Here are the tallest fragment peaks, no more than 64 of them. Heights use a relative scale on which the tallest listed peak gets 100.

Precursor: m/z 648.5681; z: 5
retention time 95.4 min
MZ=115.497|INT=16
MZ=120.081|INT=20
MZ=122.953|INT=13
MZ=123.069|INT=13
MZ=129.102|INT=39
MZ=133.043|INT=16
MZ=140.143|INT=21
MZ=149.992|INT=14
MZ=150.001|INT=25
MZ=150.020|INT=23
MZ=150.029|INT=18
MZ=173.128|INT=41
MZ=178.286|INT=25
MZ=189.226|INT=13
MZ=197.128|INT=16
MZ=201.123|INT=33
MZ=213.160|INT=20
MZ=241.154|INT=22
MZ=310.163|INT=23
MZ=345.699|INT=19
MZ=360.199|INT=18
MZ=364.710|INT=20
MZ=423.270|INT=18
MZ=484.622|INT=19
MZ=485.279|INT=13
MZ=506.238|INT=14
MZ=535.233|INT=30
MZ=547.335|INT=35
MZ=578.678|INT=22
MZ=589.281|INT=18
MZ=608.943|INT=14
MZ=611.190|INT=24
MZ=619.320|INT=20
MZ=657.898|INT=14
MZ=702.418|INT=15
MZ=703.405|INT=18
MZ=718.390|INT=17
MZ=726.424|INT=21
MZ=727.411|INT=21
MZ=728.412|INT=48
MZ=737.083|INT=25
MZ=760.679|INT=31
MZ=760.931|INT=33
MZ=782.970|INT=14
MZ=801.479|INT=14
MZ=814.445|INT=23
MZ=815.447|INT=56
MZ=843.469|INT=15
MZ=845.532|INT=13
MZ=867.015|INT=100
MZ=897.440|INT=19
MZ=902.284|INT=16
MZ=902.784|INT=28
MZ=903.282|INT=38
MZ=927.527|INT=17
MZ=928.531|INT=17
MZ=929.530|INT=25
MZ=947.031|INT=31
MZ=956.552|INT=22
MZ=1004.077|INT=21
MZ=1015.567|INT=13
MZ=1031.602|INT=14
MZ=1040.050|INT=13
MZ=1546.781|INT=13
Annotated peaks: 120.081 [Imm-F], 129.102 [y1-H2O], 133.043 [Imm-C(cam)], 173.128 [a2], 201.123 [b2], 423.270 [y7(2+)], 484.622 [y13(3+)], 506.238 [internal-PDVGH], 547.335 [y4], 619.320 [internal-PDVGHL], 657.898 [y12(2+)], 726.424 [y13(2+)], 782.970 [y14(2+)], 845.532 [y7], 867.015 [y16(2+)], 947.031 [y17(2+)]
Matches:
#1 LSPDVGHLVLTTLC[Carbamidomethyl]PALHALVADGLKPFRK, very likely
PTMs: carbamidomethylation on C14; Formula: C148H244N40O39S; Error: -0.6 ppm; Explained intensity: 31%; Bond coverage: 8 of 29; From protein: AP-4 complex accessory subunit RUSC1 (RUSC1, Q9BVN2); Neutral mass: 3237.804 Da

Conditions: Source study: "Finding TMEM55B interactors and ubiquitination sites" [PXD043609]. This sample is of Homo sapiens origin. The sample: strain: U2OS; material: cells; genotype: overexpression of TMEM55B-GFP; extract: GFP immunoprecipitation, gel bands. Protease used: trypsin. Instrument and fragmentation method: Orbitrap Fusion Lumos, HCD.